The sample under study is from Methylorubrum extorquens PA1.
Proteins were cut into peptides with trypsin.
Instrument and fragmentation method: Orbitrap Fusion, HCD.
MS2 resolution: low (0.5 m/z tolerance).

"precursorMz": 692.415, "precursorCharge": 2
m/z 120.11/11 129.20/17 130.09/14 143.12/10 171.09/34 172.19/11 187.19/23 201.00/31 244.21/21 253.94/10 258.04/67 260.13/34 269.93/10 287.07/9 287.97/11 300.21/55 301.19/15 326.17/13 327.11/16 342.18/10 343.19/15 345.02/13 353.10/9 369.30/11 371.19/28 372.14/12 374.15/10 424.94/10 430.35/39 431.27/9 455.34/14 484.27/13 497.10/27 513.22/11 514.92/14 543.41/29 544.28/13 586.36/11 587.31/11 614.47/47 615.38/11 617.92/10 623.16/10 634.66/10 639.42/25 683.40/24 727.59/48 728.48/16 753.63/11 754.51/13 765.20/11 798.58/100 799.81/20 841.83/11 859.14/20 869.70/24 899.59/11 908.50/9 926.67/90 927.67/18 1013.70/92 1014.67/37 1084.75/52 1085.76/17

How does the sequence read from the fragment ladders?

Precursor neutral mass is 1382.815 Da (m/z 692.415, charge state 2+).

y ladder, starting at 19.018 for water plus a proton, read from the C-terminus:
y2 260.13: +241.11 = a gap that could be K/Q + L/I
y4 430.35: +170.22 = a gap that could be A + V, or G + L/I
y5 543.41: +113.06 = L/I
y6 614.47: +71.06 = A
y7 727.59: +113.12 = L/I
y8 798.58: +70.99 = A
y9 869.70: +71.12 = A
y10 926.67: +56.97 = G
y11 1013.70: +87.03 = S
y12 1084.75: +71.05 = A
The whole peptide (MH+) lies 299.07 above the last y ion, matching a gap that could be L/I + W

b ions, from the N-terminus, starting at a proton (1.007):
b2 171.09: +170.08 = a gap that could be A + V, or G + L/I
b3 300.21: +129.12 = E
b4 371.19: +70.98 = A
b ion 586.36: +215.17 = a gap that could be K/Q + S, or N + T

These singly charged ions give only part of the sequence: {170.08}EASGAALAL{170.22}{241.11}. I and L are not distinguished.

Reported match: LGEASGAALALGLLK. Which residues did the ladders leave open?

LG accounts for the 170.08 gap (calc. 170.106).
GL accounts for the 170.22 gap (calc. 170.106).
LK accounts for the 241.11 gap (calc. 241.179).
Its calculated mass is 1382.813 Da, and the precursor gives 1382.815.

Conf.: secure
Fragment matches:
* 129.20 = y1-H2O
* 143.12 = a2
* 171.09 = b2
* 260.13 = y2
* 300.21 = b3
* 343.19 = a4
* 371.19 = b4
* 430.35 = y4
* 431.27 = y4 13C
* 543.41 = y5
* 544.28 = y5 13C
* 586.36 = b7
* 614.47 = y6
* 615.38 = y6 13C
* 639.42 = b8-H2O
* 683.40 = parent-H2O 2+
* 727.59 = y7
* 728.48 = y7 13C
* 798.58 = y8
* 869.70 = y9
* 926.67 = y10
* 927.67 = y10 13C
* 1013.70 = y11
* 1014.67 = y11 13C
* 1084.75 = y12
* 1085.76 = y12 13C